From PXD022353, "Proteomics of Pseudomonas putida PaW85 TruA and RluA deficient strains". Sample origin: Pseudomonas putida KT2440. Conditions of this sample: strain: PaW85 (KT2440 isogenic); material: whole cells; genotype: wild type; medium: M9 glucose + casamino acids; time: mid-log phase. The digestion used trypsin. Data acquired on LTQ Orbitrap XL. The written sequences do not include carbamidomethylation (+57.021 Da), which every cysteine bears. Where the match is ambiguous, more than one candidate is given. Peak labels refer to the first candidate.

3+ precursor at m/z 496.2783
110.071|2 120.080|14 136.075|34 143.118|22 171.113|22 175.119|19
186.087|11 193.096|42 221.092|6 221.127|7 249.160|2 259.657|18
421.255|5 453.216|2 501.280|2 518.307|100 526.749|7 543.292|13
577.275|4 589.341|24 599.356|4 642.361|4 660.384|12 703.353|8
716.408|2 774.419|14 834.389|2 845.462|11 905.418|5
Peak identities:
- imm. F, 120.080
- a2, 143.118
- b2, 171.113
- y1, 175.119
- internal-AN, 186.087
- y4++, 259.657
- y3, 421.255
- y4-NH3, 501.280
- y4, 518.307
- b6, 543.292
- y5, 589.341
- b7, 642.361
- y6, 660.384
- y7, 774.419
- y8, 845.462
Best candidate: VALGMAVANAAPFVR
Assignment confidence: 0.99
Intensity explained: 69%
Bonds covered: 9 of 14
Protein's organism: Pseudomonas putida
Order not shown by the fragments: V1-A2, L3-A6, F13-V14